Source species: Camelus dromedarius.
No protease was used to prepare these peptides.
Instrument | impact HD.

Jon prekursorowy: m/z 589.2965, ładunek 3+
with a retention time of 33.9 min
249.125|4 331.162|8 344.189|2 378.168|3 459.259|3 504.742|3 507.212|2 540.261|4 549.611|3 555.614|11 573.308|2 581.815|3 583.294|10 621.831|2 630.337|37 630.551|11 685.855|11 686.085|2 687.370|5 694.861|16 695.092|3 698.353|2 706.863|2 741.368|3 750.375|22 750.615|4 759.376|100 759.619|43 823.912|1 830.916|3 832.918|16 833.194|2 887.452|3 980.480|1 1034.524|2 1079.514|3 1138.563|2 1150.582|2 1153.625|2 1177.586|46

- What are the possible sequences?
  TFEEPKFEAVEKPQS
Confidence: 0.99

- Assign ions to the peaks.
  331.162 [y3]; 459.259 [y4]; 687.370 [y6]; 344.189 [y6(2+)]; 887.452 [y8]; 1034.524 [y9]; 581.815 [y10(2+)]; 630.337 [y11(2+)]; 694.861 [y12(2+)]; 759.376 [y13(2+)]; 832.918 [y14(2+)]; 555.614 [y14(3+)]; 249.125 [b2]; 378.168 [b3]; 507.212 [b4]; 504.742 [b8(2+)]; 1079.514 [b9]; 540.261 [b9(2+)]; 830.916 [b14(2+)]; 573.308 [y10-NH3(2+)]; 621.831 [y11-NH3(2+)]; 685.855 [y12-H2O(2+)]; 750.375 [y13-H2O(2+)]; 823.912 [y14-H2O(2+)]; 583.294 [prec-H2O(3+)]